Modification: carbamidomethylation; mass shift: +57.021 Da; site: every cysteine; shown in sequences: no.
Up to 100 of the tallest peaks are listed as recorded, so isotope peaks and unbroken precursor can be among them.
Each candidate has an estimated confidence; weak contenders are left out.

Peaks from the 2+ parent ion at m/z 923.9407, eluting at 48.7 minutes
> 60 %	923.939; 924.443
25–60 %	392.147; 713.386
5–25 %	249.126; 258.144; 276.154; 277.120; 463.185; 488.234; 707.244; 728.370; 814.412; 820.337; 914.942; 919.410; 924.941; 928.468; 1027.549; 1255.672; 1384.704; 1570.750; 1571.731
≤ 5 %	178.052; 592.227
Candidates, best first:
1) M[Dioxidation]LDAEDIVNTPKPDEK: very likely, 90%
PTMs: dioxidation on M1; Formula: C77H127N19O31S; Theoretical neutral mass: 1845.8666 Da; Mass error: +0.1 ppm; Bond coverage: 10 of 15; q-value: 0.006; Protein: Alpha-actinin-3 (Actn3, O88990); Residues: 234-249; Neutral mass: 1845.867 Da; Residues whose order the peaks leave open: M1-L2, N9-T10, P11-K12, P13-D14, E15-K16
Identified fragments: 923.939 p++, 924.443 p++ isotope, 713.386 y(6), 392.147 b(3), 1027.549 y(9), 249.126 a(2), 488.234 y(4), 276.154 y(2), 928.468 y(8), 924.941 p++ 2nd isotope, 1571.731 b(14), 1384.704 y(12), 820.337 b(7), 1255.672 y(11), 914.942 p-H2O++, 277.120 b(2), 707.244 b(6), 728.370 y(13)++, 463.185 b(4), 1570.750 y(14), 258.144 y(2)-H2O, 919.410 b(8), 592.227 b(5)

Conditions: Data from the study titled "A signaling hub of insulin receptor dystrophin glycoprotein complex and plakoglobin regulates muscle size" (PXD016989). Derived from Mus musculus. The study asks how plakoglobin, the dystrophin glycoprotein complex and the insulin receptor form a signaling assembly that controls mouse skeletal muscle size. Plakoglobin-containing protein complexes from mouse muscle were purified by chromatography (gel filtration, anion exchange or 6His-plakoglobin pull-down), separated by SDS-PAGE and identified by mass spectrometry. Sample conditions: extract: anion exchange (Resource Q) protein complex fraction, SDS-PAGE lane in-gel digest. The digest was prepared with trypsin. These are HCD spectra acquired on Q Exactive.